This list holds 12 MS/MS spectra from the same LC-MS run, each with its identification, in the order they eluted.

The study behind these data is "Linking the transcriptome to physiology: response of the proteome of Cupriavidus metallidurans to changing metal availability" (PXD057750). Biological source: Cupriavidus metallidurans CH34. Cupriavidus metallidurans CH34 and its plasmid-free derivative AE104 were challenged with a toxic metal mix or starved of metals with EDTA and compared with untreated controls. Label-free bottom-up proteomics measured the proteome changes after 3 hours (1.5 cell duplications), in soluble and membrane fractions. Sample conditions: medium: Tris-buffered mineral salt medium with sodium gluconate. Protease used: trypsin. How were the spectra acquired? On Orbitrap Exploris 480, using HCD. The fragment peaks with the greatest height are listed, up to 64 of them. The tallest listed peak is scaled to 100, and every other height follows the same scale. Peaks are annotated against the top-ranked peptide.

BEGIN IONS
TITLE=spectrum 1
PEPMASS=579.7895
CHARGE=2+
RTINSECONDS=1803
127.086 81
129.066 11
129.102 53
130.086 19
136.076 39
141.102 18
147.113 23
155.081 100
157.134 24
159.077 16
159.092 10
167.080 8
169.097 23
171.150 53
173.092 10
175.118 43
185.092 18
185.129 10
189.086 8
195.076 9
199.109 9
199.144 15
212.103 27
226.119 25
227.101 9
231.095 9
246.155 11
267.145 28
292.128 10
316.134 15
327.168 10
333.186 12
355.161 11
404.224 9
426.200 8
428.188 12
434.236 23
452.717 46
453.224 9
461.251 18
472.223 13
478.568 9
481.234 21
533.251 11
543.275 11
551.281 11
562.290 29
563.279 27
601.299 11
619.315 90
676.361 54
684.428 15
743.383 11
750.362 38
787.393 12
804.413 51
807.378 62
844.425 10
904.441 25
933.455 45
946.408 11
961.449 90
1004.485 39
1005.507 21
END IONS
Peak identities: 175.12 -> y1+ +R; 246.16 -> y2+ +A; 333.19 -> y3+ +S; 434.24 -> y4+ +T; 563.28 -> y5+ +E; 676.36 -> y6+ +L; 804.41 -> y7+ +Q; 933.46 -> y8+ +E; 551.28 -> y10++ +PA; 155.08 -> b2+ +GP; 226.12 -> b3+ +A; 355.16 -> b4+ +E; 787.39 -> y7-NH3+; 127.09 -> a2+; 327.17 -> a4+; 426.20 -> int PAEQ
Rank 1: GPAEQLETSAR
ID confidence: secure
Modified residues: none; Chemical formula: C47H79N15O19; Species: Cupriavidus metallidurans; Observed mass: 1157.564 Da

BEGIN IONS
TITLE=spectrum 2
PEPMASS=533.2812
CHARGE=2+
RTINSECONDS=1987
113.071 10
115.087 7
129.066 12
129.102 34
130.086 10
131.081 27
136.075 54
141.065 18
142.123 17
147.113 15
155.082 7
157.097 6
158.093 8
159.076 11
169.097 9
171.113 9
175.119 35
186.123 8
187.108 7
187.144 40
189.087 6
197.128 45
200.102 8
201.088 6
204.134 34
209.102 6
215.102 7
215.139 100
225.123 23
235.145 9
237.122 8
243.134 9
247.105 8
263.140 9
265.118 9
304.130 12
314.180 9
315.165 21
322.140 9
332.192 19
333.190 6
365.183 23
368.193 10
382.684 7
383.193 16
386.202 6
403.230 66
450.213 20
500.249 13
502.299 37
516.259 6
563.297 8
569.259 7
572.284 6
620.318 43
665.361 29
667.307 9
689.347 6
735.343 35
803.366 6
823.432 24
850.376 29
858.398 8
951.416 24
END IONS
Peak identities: 147.11 -> y1+ +K; 204.13 -> y2+ +G; 332.19 -> y3+ +Q; 403.23 -> y4+ +A; 502.30 -> y5+ +V; 665.36 -> y6+ +Y; 823.43 -> y8+ +GT; 243.13 -> b2+ +EL; 129.10 -> y1-H2O+; 130.09 -> y1-NH3+; 186.12 -> y2-H2O+; 187.11 -> y2-NH3+; 314.18 -> y3-H2O+; 315.17 -> y3-NH3+; 386.20 -> y4-NH3+; 225.12 -> b2-H2O+; 383.19 -> b4-H2O+; 215.14 -> a2+; 131.08 -> int GT-CO; 141.07 -> int GT-H2O; 159.08 -> int GT; 171.11 -> int LG; 200.10 -> int AQ; 235.15 -> int YV-CO; 237.12 -> int TY-CO; 247.11 -> int TY-H2O; 263.14 -> int YV; 265.12 -> int TY; 304.13 -> int GTY-H2O; 322.14 -> int GTY; 136.08 -> imm Y
Rank 1: ELGTYVAQGK
ID confidence: secure
Modified residues: none; Chemical formula: C47H76N12O16; Species: Cupriavidus metallidurans; Observed mass: 1064.548 Da

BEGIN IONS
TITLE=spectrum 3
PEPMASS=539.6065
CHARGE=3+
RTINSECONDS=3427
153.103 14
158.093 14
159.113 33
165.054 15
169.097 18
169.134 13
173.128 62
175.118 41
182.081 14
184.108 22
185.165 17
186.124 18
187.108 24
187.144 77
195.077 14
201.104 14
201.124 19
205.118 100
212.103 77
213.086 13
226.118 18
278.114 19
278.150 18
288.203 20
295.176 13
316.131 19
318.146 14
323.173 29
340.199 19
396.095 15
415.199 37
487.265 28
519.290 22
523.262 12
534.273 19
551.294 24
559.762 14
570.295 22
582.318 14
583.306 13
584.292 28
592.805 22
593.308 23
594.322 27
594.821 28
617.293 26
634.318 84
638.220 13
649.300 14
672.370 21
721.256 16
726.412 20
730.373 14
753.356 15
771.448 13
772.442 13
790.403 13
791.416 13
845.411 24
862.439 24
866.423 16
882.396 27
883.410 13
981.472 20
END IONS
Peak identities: 205.12 -> y2+ +SV; 519.29 -> b4+; 634.32 -> b5+ +D; 845.41 -> b7+ +PN; 592.81 -> b10++ +KPN; 187.11 -> y2-H2O+; 318.15 -> y3-H2O+; 415.20 -> y4-H2O+; 617.29 -> b5-NH3+; 584.29 -> b10-NH3++; 316.13 -> int PMS; 340.20 -> int PNK; 551.29 -> int PNKPN; 593.31 -> b10++ isotope
Rank 1: KYNLDPNKPNPMSV
ID confidence: probable
Modified residues: none; Chemical formula: C71H113N19O22S; Species: Cupriavidus metallidurans; Observed mass: 1615.798 Da

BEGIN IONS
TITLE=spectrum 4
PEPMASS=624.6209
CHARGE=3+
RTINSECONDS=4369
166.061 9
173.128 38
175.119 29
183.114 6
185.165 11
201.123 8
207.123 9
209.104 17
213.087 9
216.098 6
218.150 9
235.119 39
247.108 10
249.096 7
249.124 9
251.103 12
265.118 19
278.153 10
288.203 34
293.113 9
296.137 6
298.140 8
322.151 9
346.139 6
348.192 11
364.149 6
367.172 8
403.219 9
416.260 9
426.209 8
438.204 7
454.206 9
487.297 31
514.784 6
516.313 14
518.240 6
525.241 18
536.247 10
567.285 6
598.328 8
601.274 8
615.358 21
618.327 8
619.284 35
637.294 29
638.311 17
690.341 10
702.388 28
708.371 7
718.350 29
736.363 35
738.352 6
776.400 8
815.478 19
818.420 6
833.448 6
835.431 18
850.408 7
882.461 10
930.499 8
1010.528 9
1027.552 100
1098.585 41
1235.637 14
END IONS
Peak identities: 175.12 -> y1+ +R; 738.35 -> y6+; 438.20 -> y7++ +H; 296.14 -> b3+ +TGH; 536.25 -> y9-H2O++
Rank 1: TGHWLGMDVHDVGEYR
ID confidence: probable
Modified residues: none; Chemical formula: C82H118N24O25S; Species: Cupriavidus metallidurans; Observed mass: 1870.841 Da

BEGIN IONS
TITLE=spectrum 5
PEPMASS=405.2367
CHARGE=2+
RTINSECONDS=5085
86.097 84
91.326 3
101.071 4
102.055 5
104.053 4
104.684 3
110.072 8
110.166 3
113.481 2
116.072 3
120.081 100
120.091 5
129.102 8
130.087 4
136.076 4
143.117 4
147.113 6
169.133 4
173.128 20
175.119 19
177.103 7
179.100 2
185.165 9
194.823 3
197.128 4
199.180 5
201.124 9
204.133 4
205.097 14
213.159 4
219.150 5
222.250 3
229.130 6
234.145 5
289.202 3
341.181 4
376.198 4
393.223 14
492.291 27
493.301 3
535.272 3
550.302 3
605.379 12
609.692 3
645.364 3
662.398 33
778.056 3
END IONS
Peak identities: 175.12 -> y1+ +R; 393.22 -> y3+ +FA; 492.29 -> y4+ +V; 605.38 -> y5+ +L; 662.40 -> y6+ +G; 205.10 -> b2+ +FG; 229.13 -> y2-NH3+; 376.20 -> y3-NH3+; 645.36 -> y6-NH3+; 177.10 -> a2+; 185.17 -> int LV-CO; 213.16 -> int LV; 86.10 -> imm L/I; 120.08 -> imm F
Rank 1: FGLVFAR
ID confidence: secure
Modified residues: none; Chemical formula: C40H60N10O8; Species: Cupriavidus metallidurans; Observed mass: 808.459 Da

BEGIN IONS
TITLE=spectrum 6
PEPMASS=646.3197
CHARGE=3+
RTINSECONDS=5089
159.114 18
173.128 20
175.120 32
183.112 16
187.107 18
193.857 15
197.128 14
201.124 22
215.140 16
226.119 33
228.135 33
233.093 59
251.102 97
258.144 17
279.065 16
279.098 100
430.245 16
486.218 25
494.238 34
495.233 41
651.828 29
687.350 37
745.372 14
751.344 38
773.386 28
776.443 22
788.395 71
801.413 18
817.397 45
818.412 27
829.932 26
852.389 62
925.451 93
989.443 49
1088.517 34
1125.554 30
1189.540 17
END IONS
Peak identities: 175.12 -> y1+ +R; 494.24 -> y4+ +AM[Oxidation]T; 751.34 -> y7+ +AAD; 852.39 -> y8+ +T; 989.44 -> y9+ +H; 495.23 -> y9++; 1088.52 -> y10+ +V; 1189.54 -> y11+ +T; 651.83 -> y12++ +L; 773.39 -> y15++ +GSV; 829.93 -> y16++ +L; 279.10 -> b2+ +YD; 430.25 -> y4-CH4SO+; 788.40 -> y8-CH4SO+; 925.45 -> y9-CH4SO+; 486.22 -> y9-H2O++; 251.10 -> a2+; 159.11 -> int SV-CO; 173.13 -> int TV-CO; 183.11 -> int TV-H2O; 187.11 -> int SV; 197.13 -> int LT-H2O; 201.12 -> int TV; 215.14 -> int LT; 258.14 -> int LGS
Rank 1: YDLGSVLTVHTAADAM[Oxidation]TR
ID confidence: secure
Modified residues: oxidation on M16; Chemical formula: C82H133N23O29S; Species: Cupriavidus metallidurans; Observed mass: 1935.937 Da

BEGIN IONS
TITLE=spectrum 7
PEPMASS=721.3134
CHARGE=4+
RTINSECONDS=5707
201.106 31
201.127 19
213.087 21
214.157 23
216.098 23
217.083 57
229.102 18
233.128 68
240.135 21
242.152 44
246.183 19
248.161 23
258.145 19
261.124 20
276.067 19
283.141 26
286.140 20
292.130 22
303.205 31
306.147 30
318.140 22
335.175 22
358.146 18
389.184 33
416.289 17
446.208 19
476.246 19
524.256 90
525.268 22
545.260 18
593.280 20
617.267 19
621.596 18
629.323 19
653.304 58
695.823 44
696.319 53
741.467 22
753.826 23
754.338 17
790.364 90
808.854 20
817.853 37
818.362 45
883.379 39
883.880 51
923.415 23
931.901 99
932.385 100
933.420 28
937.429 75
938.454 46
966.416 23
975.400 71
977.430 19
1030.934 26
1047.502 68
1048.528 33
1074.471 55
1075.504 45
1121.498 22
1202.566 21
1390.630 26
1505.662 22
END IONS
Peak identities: 524.26 -> y3+ +WYR; 653.30 -> y4+ +E; 790.36 -> y5+ +H; 937.43 -> y6+ +F; 1074.47 -> y7+ +H; 1202.57 -> y8+ +Q; 1390.63 -> y10+ +GM; 695.82 -> y10++; 1505.66 -> y11+ +D; 817.85 -> y12++ +E; 883.38 -> y13++ +M; 931.90 -> y14++ +P; 621.60 -> y14+++; 975.40 -> y15++ +S; 258.15 -> b3+ +GIS; 545.26 -> b6+ +ETG; 933.42 -> b9+ +PYQ; 808.85 -> y12-H2O++; 966.42 -> y15-H2O++; 1030.93 -> y16-NH3++; 240.14 -> b3-H2O+; 201.11 -> int PM-CO; 216.10 -> int QS; 217.08 -> int SE; 229.10 -> int PM; 233.13 -> int PY-CO; 261.12 -> int PY; 292.13 -> int YQ; 358.15 -> int PME; 389.18 -> int PYQ; 696.32 -> y10++ isotope; 818.36 -> y12++ isotope; 883.88 -> y13++ isotope
Rank 1: GISETGPYQSPMEDGMQHFHEWYR
ID confidence: secure
Modified residues: none; Chemical formula: C127H176N34O40S2; Species: Cupriavidus metallidurans; Observed mass: 2881.224 Da

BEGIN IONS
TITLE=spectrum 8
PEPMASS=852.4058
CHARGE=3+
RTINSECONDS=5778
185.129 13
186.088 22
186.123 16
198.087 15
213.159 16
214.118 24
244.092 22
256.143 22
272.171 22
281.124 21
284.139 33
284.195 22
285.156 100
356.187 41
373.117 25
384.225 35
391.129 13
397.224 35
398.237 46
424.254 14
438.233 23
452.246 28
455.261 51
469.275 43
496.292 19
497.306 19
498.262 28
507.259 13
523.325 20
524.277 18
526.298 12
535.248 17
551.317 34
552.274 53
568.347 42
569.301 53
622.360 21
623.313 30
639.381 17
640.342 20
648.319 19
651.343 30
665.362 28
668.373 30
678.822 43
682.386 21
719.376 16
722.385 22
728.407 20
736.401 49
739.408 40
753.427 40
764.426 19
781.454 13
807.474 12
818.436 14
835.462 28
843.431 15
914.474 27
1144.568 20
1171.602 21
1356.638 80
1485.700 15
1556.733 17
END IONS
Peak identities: 272.17 -> y2+ +PR; 728.41 -> y6+; 843.43 -> y7+ +D; 914.47 -> y8+ +A; 1144.57 -> y10+ +TE; 1356.64 -> y12+ +PD; 678.82 -> y12++; 1485.70 -> y13+ +E; 1556.73 -> y14+ +A; 244.09 -> b3+ +EGG; 391.13 -> b4+ +M[Oxidation]; 640.34 -> y5-NH3+; 356.19 -> y6-NH3++; 373.12 -> b4-H2O+; 397.22 -> int PWL; 496.29 -> int PWLV
Rank 1: EGGM[Oxidation]PWLVLAEPDTEADAEQKPR
ID confidence: probable
Modified residues: oxidation on M4; Chemical formula: C110H171N29O39S; Species: Cupriavidus metallidurans; Observed mass: 2554.196 Da

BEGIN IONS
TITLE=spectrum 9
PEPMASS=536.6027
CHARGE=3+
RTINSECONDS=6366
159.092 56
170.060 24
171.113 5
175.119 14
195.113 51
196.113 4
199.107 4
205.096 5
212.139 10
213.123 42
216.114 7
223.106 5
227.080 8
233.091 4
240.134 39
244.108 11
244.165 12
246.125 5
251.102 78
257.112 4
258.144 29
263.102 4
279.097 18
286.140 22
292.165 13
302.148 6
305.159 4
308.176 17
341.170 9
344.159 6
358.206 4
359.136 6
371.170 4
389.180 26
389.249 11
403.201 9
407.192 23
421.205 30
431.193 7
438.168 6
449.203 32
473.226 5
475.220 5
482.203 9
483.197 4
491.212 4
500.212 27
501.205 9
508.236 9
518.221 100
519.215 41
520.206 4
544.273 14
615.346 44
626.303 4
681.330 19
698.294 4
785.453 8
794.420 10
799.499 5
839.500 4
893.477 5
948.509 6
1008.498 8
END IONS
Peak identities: 244.17 -> y2+ +PK; 358.21 -> y3+ +N; 473.23 -> y4+ +D; 544.27 -> y5+ +A; 681.33 -> y6+ +H; 341.17 -> y6++; 794.42 -> y7+ +L; 893.48 -> y8+ +V; 1008.50 -> y9+ +D; 626.30 -> y11++ +GW; 244.11 -> b2+ +WG; 216.11 -> a2+; 159.09 -> imm W
Rank 1: WGLGWDVLHADNPK
ID confidence: secure
Modified residues: none; Chemical formula: C75H106N20O20; Species: Cupriavidus metallidurans; Observed mass: 1606.786 Da

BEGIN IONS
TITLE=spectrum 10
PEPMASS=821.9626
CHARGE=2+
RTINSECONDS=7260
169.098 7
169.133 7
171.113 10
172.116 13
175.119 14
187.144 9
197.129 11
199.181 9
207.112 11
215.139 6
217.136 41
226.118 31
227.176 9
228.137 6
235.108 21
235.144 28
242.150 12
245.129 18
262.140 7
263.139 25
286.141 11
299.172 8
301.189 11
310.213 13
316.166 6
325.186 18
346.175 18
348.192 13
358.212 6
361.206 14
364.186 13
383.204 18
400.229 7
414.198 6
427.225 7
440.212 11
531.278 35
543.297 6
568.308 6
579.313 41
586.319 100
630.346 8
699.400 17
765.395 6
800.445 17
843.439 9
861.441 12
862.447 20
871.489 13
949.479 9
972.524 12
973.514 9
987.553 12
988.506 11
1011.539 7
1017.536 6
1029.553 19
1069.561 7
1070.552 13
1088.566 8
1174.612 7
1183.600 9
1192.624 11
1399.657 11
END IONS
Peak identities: 301.19 -> y3+ +PGK; 543.30 -> y6+ +GAN; 1069.56 -> y12+; 235.11 -> b2+ +YA; 348.19 -> b3+ +I; 207.11 -> a2+
Rank 1: YAILLGELAGVGANPGK
ID confidence: probable
Modified residues: none; Chemical formula: C75H123N19O22; Species: Cupriavidus metallidurans; Observed mass: 1641.911 Da
Likely co-fragmented peptide: VYTIGGAQAVGALAYGTATLPQVDK [z=3] - 262.14 -> y2+; 263.14 -> b2+; 361.21 -> y3+; 364.19 -> b3+; 586.32 -> y5+; 871.49 -> y8+; 1017.54 -> b11+; 1192.62 -> y11+

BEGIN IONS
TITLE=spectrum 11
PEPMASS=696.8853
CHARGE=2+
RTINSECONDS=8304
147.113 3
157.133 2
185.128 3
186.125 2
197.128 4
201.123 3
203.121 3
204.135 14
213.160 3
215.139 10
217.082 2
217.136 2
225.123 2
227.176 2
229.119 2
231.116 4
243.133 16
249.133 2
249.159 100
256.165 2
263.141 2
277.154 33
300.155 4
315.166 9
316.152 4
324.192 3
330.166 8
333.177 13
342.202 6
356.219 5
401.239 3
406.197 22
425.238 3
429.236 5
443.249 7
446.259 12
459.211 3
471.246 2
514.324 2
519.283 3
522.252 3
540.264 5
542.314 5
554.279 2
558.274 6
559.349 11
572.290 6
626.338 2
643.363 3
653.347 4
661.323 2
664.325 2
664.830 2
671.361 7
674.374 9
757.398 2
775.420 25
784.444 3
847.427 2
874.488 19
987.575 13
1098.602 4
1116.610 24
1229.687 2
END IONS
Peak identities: 147.11 -> y1+ +K; 204.14 -> y2+ +G; 333.18 -> y3+ +E; 446.26 -> y4+ +L; 559.35 -> y5+ +L; 674.37 -> y6+ +D; 775.42 -> y7+ +T; 874.49 -> y8+ +V; 987.58 -> y9+ +L; 1116.61 -> y10+ +E; 1229.69 -> y11+ +I; 277.15 -> b2+ +YI; 406.20 -> b3+ +E; 519.28 -> b4+ +L; 186.13 -> y2-H2O+; 315.17 -> y3-H2O+; 316.15 -> y3-NH3+; 429.24 -> y4-NH3+; 542.31 -> y5-NH3+; 1098.60 -> y10-H2O+; 249.16 -> a2+; 201.12 -> int VT; 213.16 -> int LV; 215.14 -> int IE-CO; 217.08 -> int TD; 225.12 -> int IE-H2O; 227.18 -> int LL; 229.12 -> int DL; 243.13 -> int IE; 300.16 -> int LEG; 324.19 -> int ELV-H2O; 330.17 -> int TDL; 342.20 -> int ELV; 356.22 -> int IEL; 443.25 -> int ELVT; 471.25 -> int DLLE
Rank 1: YIELVTDLLEGK
ID confidence: secure
Modified residues: none; Chemical formula: C64H105N13O21; Species: Cupriavidus metallidurans; Observed mass: 1391.756 Da

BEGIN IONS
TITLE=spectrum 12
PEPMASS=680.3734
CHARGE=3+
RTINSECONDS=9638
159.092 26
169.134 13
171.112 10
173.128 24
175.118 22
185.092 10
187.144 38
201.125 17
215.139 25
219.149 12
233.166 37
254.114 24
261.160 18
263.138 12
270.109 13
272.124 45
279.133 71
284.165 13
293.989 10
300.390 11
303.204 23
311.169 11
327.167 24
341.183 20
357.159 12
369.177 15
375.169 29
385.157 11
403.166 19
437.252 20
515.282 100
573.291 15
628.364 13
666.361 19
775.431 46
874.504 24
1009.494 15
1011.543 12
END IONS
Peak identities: 303.20 -> y3+ +GVK; 515.28 -> y5+ +PD; 628.36 -> y6+ +I; 775.43 -> y7+ +F; 874.50 -> y8+ +V; 261.16 -> b2+ +FI; 233.17 -> a2+; 270.11 -> int PDG; 272.12 -> int DGV; 369.18 -> int PDGV; 159.09 -> imm W
Rank 1: FIQTVWGLGYVFIPDGVK
ID confidence: probable
Modified residues: none; Chemical formula: C101H147N21O24; Species: Cupriavidus metallidurans; Observed mass: 2038.098 Da